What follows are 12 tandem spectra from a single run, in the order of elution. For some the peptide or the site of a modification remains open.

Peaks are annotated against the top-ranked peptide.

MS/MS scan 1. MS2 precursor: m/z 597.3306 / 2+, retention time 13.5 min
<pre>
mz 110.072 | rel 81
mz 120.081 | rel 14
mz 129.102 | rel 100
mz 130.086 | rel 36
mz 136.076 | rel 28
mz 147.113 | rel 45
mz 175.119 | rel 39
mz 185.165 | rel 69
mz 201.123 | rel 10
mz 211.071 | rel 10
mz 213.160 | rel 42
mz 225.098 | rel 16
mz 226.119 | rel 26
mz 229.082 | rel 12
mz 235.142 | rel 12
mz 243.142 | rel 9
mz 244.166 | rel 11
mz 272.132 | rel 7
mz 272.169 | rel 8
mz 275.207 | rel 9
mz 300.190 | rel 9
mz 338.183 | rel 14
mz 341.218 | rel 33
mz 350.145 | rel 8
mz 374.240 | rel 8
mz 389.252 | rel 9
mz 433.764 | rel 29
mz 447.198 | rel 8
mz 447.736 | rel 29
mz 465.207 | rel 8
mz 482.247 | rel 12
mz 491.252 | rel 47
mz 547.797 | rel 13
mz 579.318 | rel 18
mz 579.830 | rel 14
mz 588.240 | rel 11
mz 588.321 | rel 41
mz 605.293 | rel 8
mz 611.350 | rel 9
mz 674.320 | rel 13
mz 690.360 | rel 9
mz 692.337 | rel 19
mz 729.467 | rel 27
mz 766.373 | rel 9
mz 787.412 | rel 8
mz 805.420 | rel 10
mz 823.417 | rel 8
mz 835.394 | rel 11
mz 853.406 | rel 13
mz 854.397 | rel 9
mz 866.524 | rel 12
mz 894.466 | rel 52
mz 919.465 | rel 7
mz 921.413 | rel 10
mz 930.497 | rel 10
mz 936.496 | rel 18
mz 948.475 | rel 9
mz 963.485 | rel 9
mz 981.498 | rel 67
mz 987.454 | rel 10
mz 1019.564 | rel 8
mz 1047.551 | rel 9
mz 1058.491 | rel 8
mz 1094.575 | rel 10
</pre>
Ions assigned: 129.102: y1-H2O; 185.165: a2; 981.498: y9; 894.466: y8; 491.252: y9++; 147.113: y1; 213.160: b2; 588.321: p-H2O++; 130.086: y1-NH3; 447.736: y8++; 547.797: y10++; 482.247: y9-H2O++; 1094.575: y10; 1047.551: b10; 948.475: b9; 300.190: b3; 963.485: y9-H2O; 605.293: b6
Ranked matches:
- VLSPADKTNVK with a sodium ion in place of a proton (+21.982 Da); the site is not settled | highly likely, 90%
Source protein: Hemoglobin subunit alpha (HBA1, P69905); Residues: 2-12; Taxon: Homo sapiens

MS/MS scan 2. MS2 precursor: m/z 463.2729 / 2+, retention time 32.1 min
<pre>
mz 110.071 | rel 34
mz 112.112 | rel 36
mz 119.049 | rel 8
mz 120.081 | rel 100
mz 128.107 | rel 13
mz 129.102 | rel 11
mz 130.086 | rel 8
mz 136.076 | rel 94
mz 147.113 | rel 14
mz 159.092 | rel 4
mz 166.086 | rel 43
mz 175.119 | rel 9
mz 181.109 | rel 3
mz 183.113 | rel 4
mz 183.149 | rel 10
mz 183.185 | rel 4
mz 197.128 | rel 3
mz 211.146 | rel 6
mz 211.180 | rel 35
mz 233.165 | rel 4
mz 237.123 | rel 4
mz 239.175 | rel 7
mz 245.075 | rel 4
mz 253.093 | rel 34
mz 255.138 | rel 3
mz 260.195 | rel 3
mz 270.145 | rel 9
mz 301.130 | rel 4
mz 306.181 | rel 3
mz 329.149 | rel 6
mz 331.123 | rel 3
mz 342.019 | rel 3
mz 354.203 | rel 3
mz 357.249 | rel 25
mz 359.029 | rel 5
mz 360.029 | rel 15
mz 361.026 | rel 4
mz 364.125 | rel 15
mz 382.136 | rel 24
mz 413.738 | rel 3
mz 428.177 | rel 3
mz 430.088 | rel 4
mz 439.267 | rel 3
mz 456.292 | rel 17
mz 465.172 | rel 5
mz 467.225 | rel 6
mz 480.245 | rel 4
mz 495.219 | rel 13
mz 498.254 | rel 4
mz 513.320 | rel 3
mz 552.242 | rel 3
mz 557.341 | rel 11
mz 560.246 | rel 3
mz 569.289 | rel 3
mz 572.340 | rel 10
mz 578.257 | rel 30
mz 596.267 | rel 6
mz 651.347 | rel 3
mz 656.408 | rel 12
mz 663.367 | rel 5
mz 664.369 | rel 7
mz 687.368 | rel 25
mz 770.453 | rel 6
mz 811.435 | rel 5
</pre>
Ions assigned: 211.180: a2; 357.249: y3; 687.368: y7; 147.113: y1; 129.102: y1-H2O; 572.340: y6; 130.086: y1-NH3; 239.175: b2; 480.245: b5-H2O; 498.254: b5; 569.289: b6; 260.195: y2; 354.203: b3
Ranked matches:
- [+26.0157]-VLDSGAPIK | highly likely, 90%
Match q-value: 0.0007; Source protein: ATP synthase F(1) complex subunit beta, mitochondrial (ATP5F1B, P06576); Residues: 125-133; Taxon: Homo sapiens

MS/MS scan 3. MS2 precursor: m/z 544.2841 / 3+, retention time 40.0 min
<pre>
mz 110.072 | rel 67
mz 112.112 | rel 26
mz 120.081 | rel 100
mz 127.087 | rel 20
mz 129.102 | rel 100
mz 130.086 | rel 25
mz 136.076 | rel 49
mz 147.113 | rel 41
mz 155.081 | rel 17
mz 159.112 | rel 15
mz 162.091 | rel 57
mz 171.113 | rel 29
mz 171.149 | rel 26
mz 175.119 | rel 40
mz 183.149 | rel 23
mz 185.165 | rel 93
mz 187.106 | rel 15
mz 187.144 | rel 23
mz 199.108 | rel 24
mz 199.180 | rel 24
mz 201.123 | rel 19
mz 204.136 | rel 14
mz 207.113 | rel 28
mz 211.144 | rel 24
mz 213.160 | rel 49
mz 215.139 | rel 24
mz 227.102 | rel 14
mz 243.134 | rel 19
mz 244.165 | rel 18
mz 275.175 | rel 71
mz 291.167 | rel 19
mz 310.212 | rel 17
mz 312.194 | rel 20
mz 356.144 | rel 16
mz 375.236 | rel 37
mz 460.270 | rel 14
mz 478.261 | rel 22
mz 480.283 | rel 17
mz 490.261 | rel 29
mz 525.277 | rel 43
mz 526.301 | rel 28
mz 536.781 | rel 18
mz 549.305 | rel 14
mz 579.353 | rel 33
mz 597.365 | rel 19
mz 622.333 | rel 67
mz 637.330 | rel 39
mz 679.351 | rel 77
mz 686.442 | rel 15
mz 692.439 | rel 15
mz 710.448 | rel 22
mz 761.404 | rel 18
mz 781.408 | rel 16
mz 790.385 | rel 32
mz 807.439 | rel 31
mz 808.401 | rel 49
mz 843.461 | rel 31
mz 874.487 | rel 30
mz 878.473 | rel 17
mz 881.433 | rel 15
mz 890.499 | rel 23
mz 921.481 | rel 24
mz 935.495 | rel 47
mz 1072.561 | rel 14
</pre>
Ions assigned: 120.081: imm(F); 275.175: a2; 110.072: imm(H); 136.076: imm(Y); 935.495: y9; 175.119: y1; 637.330: y5; 375.236: y3; 807.439: y7; 490.261: y4; 112.112: a1; 536.781: y10++; 878.473: y8; 881.433: b8; 1072.561: y10
Ranked matches:
- [+26.0157]-LYQQHGAGLFDVTR | more likely than not, 80%
- other | less likely, 20%

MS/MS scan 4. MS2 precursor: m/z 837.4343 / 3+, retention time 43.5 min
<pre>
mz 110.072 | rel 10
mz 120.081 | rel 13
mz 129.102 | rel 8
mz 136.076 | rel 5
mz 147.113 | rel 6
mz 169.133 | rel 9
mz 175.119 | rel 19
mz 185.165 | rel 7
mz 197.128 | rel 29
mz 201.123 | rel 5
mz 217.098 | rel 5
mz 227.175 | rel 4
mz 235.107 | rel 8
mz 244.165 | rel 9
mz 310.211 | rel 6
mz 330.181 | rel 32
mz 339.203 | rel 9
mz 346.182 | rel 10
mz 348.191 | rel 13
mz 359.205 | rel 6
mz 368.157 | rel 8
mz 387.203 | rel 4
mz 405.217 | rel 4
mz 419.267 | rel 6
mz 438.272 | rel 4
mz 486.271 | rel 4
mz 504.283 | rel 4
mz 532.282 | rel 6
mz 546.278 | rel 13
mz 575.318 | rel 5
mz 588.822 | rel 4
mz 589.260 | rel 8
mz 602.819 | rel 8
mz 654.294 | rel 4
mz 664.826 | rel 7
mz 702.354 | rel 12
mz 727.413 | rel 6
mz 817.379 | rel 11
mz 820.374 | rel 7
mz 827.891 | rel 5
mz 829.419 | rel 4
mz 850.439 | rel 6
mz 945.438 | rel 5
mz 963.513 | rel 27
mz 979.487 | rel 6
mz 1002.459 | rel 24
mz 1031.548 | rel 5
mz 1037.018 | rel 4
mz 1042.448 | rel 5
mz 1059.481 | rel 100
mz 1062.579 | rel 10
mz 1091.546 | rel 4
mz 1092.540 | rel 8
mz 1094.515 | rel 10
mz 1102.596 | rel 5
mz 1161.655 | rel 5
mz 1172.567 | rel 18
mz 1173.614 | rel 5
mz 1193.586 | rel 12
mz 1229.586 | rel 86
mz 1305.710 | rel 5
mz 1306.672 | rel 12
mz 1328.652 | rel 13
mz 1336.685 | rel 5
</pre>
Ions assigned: 197.128: b2; 546.278: b10++; 120.081: imm(F); 1193.586: y10; 1306.672: y11; 1094.515: y9; 110.072: imm(H); 169.133: a2; 129.102: y1-H2O; 1092.540: y19-NH3++; 602.819: b11++; 850.439: y7; 147.113: y1; 979.487: y8; 310.211: b3; 575.318: y5; 1037.018: y18++; 1091.546: b10; 438.272: b4
Ranked matches:
- [+26.0157]-LGIQTDDKGHIIVDEFQNTNVK | highly likely, 85%
- other | less likely, 15%
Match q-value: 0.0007; Source protein: Glutathione reductase, mitochondrial (GSR, P00390); Residues: 347-368; Taxon: Homo sapiens

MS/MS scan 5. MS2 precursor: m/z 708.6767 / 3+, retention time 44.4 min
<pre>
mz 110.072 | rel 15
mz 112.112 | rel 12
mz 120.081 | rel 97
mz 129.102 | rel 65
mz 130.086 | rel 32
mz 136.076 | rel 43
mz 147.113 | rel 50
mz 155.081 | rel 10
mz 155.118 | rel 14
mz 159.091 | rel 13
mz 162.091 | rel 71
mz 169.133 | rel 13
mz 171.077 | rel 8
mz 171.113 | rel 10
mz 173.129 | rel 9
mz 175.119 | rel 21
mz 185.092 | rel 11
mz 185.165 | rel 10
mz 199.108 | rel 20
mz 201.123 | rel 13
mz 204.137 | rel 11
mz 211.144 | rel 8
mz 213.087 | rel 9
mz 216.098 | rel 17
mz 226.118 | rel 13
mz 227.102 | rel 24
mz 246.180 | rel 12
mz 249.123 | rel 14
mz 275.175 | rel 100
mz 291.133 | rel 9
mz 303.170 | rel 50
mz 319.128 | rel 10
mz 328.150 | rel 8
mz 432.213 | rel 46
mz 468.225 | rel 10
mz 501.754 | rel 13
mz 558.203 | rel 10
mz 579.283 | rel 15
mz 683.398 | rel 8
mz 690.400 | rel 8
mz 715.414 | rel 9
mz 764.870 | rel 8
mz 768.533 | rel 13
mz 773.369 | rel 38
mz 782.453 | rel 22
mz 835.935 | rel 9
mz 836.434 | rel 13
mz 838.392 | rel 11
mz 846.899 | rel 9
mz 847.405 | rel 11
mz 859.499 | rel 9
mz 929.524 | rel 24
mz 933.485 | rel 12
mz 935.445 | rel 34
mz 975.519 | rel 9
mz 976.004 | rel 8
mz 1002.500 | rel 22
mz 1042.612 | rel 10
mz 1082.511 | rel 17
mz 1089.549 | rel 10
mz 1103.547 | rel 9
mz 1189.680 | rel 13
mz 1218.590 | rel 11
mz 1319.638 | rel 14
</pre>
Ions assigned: 275.175: a2; 120.081: imm(F); 129.102: y1-H2O; 147.113: y1; 303.170: b2; 432.213: b3; 136.076: imm(Y); 773.369: y13++; 130.086: y1-NH3; 227.102: int(PE); 199.108: int(PE-CO); 579.283: b4; 1319.638: y11; 246.180: y2; 112.112: a1; 847.405: y14++ isotope; 838.392: y14-NH3++; 1218.590: y10; 558.203: int(PETDD); 859.499: y7; 1103.547: y9; 846.899: y14++; 328.150: int(PET)
Ranked matches:
- [+26.0157]-IYEFPETDDEEENKLVK | highly likely, 90%
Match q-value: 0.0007; Source protein: Septin-7 (SEPTIN7, Q16181); Residues: 222-238; Taxon: Homo sapiens

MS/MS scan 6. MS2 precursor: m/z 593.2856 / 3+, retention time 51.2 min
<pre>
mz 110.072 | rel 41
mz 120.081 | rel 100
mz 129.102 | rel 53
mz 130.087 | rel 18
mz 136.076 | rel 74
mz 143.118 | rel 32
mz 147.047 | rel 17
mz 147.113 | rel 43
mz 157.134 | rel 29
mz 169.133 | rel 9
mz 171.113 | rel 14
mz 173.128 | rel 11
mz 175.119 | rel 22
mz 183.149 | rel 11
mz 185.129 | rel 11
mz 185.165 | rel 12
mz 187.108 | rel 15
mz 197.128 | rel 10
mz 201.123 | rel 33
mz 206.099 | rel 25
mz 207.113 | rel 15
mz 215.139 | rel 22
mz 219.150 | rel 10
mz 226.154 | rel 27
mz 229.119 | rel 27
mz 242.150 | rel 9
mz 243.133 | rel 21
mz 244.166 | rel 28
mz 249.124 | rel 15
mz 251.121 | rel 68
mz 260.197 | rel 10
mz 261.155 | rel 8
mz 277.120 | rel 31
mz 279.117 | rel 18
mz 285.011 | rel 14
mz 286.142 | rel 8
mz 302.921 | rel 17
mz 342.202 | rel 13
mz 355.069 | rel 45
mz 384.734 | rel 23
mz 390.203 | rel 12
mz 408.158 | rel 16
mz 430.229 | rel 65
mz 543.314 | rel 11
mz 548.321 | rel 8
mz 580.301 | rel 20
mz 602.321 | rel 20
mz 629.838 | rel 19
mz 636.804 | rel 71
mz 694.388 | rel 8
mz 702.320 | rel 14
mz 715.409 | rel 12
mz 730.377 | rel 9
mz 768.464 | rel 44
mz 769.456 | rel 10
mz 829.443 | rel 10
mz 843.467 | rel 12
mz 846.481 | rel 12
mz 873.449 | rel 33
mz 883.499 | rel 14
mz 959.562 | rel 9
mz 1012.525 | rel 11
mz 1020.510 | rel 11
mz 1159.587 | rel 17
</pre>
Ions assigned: 120.081: imm(F); 636.804: b10++; 129.102: y1-H2O; 147.113: y1; 110.072: imm(H); 873.449: b7; 244.166: y2; 226.154: y2-H2O; 130.087: y1-NH3; 702.320: b11++; 1020.510: b8
Ranked matches:
- [+26.0157]-RVFITDDFHDMMPK | less likely, 35%
- other | more likely than not, 65%

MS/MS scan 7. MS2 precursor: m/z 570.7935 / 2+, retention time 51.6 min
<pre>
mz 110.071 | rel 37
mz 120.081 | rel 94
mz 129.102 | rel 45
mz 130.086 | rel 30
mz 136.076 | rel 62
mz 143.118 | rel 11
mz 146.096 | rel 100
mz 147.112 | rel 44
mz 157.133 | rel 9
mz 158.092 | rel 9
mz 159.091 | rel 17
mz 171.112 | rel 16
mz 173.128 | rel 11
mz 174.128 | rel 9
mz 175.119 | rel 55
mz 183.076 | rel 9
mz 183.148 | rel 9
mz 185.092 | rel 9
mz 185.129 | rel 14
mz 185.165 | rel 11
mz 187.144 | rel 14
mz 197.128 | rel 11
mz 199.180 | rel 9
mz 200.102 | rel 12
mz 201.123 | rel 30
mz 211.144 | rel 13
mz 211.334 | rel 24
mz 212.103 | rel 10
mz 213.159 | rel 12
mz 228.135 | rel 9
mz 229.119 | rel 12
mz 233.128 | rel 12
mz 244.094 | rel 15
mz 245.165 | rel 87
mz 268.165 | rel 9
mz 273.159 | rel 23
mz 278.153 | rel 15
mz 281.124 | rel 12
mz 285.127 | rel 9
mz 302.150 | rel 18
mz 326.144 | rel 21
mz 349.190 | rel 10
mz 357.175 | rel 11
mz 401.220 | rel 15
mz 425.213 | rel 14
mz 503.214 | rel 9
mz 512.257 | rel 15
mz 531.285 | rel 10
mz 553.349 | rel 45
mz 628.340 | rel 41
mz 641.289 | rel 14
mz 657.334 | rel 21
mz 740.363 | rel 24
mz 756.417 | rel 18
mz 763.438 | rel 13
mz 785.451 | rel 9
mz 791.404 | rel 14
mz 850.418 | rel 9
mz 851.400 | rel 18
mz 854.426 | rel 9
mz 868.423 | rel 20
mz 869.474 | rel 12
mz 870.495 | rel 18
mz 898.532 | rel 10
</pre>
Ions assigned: 120.081: imm(F); 245.165: a2; 136.076: imm(Y); 129.102: y1-H2O; 147.112: y1; 130.086: y1-NH3; 740.363: y6; 273.159: b2; 868.423: y7; 851.400: y7-NH3; 278.153: y2; 512.257: y4; 401.220: b3; 641.289: y5; 357.175: int(QVE); 349.190: y3; 850.418: y7-H2O
Ranked matches:
- [+26.0157]-VFQVEYAMK | highly likely, 85%
- other | less likely, 15%
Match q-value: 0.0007; Source protein: Proteasome subunit alpha type-3 (PSMA3, P25788); Residues: 21-29; Taxon: Homo sapiens

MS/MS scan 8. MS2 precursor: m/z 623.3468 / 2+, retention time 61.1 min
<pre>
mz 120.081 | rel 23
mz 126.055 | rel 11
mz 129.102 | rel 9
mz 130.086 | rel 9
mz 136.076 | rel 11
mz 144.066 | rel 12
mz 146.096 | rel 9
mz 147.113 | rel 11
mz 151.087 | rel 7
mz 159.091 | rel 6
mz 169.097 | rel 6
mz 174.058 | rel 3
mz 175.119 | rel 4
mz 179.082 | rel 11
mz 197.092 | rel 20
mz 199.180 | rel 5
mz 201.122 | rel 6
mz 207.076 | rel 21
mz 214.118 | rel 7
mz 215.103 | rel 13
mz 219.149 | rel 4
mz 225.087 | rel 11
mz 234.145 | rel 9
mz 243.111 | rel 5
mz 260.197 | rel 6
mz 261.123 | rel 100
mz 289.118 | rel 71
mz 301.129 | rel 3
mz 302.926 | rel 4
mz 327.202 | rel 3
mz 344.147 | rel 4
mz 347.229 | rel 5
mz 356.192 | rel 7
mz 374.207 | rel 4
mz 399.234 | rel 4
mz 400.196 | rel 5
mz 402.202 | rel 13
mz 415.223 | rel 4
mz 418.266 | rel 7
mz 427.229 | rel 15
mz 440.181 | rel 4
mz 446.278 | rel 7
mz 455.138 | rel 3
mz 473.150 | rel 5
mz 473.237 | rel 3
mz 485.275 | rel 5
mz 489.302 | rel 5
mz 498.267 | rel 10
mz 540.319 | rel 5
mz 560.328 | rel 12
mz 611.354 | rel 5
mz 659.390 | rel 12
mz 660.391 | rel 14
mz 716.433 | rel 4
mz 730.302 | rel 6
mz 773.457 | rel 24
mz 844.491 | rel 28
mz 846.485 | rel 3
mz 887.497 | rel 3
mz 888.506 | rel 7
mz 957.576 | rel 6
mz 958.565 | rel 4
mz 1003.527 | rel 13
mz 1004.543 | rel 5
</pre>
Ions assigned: 261.123: a2; 289.118: b2; 844.491: y10; 773.457: y9; 120.081: imm(F); 402.202: b3; 147.113: y1; 234.145: y2; 130.086: y1-NH3; 129.102: y1-H2O; 418.266: y4; 214.118: int(GGV); 957.576: y11; 201.122: int(IS); 489.302: y5; 347.229: y3; 716.433: y8; 374.207: a3; 473.237: b4; 327.202: int(AAAI)
Ranked matches:
- [+26.0157]-DFLAGGVAAAISK | highly likely, 85%
- other | less likely, 15%
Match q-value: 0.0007; Source protein: ADP/ATP translocase 2 (SLC25A5, P05141); Residues: 11-23; Taxon: Homo sapiens

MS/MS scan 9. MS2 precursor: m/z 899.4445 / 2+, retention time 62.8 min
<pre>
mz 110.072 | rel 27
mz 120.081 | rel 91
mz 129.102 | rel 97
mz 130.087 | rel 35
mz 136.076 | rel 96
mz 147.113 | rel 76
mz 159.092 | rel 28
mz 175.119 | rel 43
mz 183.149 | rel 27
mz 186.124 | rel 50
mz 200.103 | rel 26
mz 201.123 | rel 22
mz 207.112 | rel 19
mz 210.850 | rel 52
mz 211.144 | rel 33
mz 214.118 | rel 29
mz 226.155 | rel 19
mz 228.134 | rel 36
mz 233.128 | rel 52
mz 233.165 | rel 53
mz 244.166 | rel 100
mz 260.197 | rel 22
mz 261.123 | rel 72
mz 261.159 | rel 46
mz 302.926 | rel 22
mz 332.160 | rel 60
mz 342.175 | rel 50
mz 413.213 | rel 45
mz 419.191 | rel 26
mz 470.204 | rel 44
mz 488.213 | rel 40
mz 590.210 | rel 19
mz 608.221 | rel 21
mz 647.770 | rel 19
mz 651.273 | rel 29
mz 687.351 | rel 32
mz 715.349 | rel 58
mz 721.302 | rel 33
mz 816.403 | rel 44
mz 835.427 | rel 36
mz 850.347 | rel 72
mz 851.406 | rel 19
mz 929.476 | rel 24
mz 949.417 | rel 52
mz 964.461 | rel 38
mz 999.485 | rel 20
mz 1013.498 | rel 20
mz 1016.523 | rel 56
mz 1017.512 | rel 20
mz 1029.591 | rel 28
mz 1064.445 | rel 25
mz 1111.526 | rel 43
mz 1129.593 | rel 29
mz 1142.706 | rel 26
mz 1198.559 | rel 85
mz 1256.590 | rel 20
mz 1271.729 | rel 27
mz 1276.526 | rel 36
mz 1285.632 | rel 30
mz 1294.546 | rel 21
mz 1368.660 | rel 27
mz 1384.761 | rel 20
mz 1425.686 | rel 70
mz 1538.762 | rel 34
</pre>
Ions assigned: 136.076: imm(Y); 261.123: b2; 332.160: b3; 715.349: y5; 1016.523: y8; 233.128: a2; 816.403: y6; 175.119: y1; 488.213: b5-H2O; 964.461: b9-H2O; 651.273: b6-H2O; 1129.593: y9; 159.092: imm(W); 419.191: b4; 929.476: y7; 999.485: y8-NH3; 851.406: b8-H2O
Ranked matches:
- [+26.0157]-YAASSYLSLTPEQWR | highly likely, 90%
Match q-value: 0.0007; Source protein: Immunoglobulin lambda-like polypeptide 1 (IGLL1, P15814); Residues: 173-187; Taxon: Homo sapiens

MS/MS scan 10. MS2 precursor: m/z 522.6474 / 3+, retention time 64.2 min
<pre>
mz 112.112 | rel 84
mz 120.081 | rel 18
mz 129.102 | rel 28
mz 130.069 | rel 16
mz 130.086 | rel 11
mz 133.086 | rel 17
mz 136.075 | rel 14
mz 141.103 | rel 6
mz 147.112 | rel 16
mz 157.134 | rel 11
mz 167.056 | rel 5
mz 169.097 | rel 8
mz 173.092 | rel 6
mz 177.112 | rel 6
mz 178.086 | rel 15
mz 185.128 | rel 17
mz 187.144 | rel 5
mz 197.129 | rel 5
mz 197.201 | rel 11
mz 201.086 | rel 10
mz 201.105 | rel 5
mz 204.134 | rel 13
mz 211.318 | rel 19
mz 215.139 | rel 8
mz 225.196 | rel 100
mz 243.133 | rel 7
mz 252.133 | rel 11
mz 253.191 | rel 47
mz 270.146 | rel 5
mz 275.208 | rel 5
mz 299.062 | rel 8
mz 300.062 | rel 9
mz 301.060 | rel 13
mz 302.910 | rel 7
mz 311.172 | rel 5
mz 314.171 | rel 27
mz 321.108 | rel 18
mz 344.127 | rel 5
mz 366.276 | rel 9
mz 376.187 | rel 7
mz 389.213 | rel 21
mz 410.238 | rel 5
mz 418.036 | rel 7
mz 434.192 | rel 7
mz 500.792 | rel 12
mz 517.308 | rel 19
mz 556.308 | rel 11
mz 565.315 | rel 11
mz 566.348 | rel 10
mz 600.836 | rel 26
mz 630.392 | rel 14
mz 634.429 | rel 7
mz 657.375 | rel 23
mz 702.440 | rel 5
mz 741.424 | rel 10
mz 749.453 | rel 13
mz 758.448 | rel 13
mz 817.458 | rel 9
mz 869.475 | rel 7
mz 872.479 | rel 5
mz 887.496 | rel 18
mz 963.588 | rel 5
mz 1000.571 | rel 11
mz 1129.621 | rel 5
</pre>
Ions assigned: 225.196: a2; 112.112: a1; 253.191: b2; 129.102: y1-H2O; 314.171: int(LAE); 600.836: y11++; 657.375: y12++; 389.213: y4; 517.308: y5; 887.496: y8; 185.128: int(LA); 147.112: y1; 630.392: y6; 758.448: y7; 204.134: y2; 500.792: y9++; 565.315: y10++; 130.086: y1-NH3; 1000.571: y9; 556.308: y10-H2O++; 157.134: int(LA-CO); 566.348: b5; 201.086: int(AE); 741.424: y7-NH3; 366.276: b3; 215.139: int(EL-CO); 243.133: int(EL); 869.475: y8-H2O; 173.092: int(AE-CO); 1129.621: y10
Ranked matches:
- [+26.0157]-ILLAELEQLKGQGK | more likely than not, 80%
- other | less likely, 20%

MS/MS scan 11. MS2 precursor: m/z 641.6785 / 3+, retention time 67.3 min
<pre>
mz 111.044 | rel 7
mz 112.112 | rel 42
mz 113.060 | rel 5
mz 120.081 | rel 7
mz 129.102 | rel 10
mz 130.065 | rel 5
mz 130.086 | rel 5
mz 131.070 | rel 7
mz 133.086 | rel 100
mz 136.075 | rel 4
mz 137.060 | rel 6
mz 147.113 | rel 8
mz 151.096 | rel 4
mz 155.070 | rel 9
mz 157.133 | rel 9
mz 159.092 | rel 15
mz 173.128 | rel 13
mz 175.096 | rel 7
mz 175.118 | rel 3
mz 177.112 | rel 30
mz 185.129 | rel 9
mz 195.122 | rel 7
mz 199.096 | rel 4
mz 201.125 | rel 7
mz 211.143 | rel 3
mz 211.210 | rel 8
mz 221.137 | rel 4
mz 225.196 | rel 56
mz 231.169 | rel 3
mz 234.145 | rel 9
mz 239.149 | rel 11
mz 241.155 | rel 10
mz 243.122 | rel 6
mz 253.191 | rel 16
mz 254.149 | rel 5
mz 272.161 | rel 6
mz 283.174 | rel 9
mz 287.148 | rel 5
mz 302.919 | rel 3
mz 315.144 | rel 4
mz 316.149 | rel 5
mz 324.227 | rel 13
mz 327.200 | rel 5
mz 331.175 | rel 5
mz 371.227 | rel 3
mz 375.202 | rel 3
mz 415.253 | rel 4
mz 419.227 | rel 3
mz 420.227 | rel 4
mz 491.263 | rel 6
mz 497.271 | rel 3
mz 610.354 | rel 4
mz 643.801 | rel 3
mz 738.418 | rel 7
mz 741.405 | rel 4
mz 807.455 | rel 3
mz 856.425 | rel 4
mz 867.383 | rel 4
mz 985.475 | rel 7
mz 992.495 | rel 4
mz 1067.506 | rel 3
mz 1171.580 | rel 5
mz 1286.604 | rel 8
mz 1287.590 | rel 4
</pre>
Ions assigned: 225.196: a2; 112.112: a1; 253.191: b2; 159.092: imm(W); 324.227: b3; 129.102: y1-H2O; 234.145: y2; 1286.604: y11; 147.113: y1; 985.475: y8; 491.263: y4; 272.161: int(ALS); 316.149: int(SID); 254.149: int(ALS-H2O); 1171.580: y10; 130.086: y1-NH3; 420.227: y3; 741.405: y6; 856.425: y7; 1067.506: y9-NH3; 643.801: y11++
Ranked matches:
- [+26.0157]-LIALSIDSVEDHLAWSK | highly likely, 90%
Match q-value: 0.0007; Source protein: Peroxiredoxin-6 (PRDX6, P30041); Residues: 68-84; Taxon: Homo sapiens

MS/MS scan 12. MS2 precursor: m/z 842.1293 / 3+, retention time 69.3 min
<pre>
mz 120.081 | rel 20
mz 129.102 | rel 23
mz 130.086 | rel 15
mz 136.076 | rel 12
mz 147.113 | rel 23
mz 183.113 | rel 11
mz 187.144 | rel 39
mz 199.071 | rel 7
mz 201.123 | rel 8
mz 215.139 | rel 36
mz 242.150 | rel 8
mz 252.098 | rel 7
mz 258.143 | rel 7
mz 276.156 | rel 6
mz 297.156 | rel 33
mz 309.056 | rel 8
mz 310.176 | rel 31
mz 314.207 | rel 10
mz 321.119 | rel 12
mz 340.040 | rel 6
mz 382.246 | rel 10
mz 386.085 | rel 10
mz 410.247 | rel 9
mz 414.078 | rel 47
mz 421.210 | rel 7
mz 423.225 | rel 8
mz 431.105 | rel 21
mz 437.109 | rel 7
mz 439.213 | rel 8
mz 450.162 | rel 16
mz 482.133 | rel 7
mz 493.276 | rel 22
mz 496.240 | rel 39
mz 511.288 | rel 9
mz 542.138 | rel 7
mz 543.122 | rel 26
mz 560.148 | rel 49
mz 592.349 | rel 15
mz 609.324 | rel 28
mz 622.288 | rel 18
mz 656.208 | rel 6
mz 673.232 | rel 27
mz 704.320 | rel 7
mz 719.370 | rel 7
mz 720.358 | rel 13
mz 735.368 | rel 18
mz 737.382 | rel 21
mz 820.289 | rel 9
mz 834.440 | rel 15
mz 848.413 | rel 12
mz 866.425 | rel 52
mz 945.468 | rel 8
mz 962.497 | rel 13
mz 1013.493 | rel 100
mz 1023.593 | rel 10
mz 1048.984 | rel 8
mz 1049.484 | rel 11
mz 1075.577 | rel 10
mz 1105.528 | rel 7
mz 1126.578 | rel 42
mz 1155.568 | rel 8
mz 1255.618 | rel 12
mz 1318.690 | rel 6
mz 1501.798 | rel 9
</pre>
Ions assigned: 297.156: b3; 129.102: y1-H2O; 147.113: y1; 493.276: b5-H2O; 622.288: y5; 735.368: y6; 592.349: b6-H2O; 130.086: y1-NH3; 834.440: y7; 962.497: y8; 183.113: b2; 314.207: int(LTV); 1075.577: y9; 1023.593: b10; 1501.798: y13; 511.288: b5; 945.468: y8-NH3; 258.143: y2-H2O; 1318.690: b13-H2O; 276.156: y2
Ranked matches:
- [+26.0157]-VGNLTVVGKEPESILQVLSQMEK | highly likely, 85%
- other | less likely, 15%
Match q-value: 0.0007; Source protein: Aspartate aminotransferase, cytoplasmic (GOT1, P17174); Residues: 268-290; Taxon: Homo sapiens

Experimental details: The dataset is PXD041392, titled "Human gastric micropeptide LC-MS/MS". Species: Homo sapiens. Tissue or cells lysed in urea/thiourea/CHAPS buffer, sequential ultrafiltration (30, 10, 3 kDa); 3–10 kDa and <3 kDa fractions trypsin digested; nano C18 LC, data-dependent MS/MS on Orbitrap, Mascot search against ORF library. The sample: extract: 3-10 kDa ultrafiltration fraction. Proteins were subjected to digestion with trypsin. Measured on Orbitrap Fusion Lumos (HCD).